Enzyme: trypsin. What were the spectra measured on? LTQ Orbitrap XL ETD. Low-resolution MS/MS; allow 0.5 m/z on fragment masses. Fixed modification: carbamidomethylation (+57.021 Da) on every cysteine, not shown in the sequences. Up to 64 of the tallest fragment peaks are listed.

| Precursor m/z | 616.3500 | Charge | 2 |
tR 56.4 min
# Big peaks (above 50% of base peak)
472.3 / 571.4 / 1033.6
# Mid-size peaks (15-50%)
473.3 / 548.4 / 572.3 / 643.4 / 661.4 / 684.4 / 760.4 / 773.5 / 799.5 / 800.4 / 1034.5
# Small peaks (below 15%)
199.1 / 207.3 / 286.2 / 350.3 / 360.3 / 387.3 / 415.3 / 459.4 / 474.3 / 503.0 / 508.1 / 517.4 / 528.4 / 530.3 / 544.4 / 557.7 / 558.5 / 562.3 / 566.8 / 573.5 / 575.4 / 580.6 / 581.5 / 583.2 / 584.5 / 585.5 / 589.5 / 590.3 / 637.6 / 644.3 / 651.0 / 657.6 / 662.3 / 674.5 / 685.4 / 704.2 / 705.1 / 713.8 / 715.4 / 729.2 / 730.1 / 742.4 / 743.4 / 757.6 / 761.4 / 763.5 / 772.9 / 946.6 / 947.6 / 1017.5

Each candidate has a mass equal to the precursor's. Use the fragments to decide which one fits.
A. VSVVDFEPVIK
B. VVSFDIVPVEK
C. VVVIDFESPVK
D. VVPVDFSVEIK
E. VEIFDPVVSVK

B, namely VVSFDIVPVEK. Matched b and y ion counts: 5 for A, 14 for B, 4 for C, 6 for D and 3 for E.

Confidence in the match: high, 99%
Fragment annotation: y4 = 472.3; y5 = 571.4; y6 = 684.4; y7 = 799.5; y8 = 946.6; y9 = 1033.6; y9²⁺ = 517.4; y10²⁺ = 566.8; b2 = 199.1; b3 = 286.2; b5 = 548.4; b6 = 661.4; b7 = 760.4; b4-H2O = 415.3; b5-H2O = 530.3; b6-H2O = 643.4; b7-H2O = 742.4; y4+i = 473.3; y5+i = 572.3; b6-H2O+i = 644.3; b6+i = 662.3; y6+i = 685.4; b7-H2O+i = 743.4; b7+i = 761.4; y7+i = 800.4; y8+i = 947.6; y9+i = 1034.5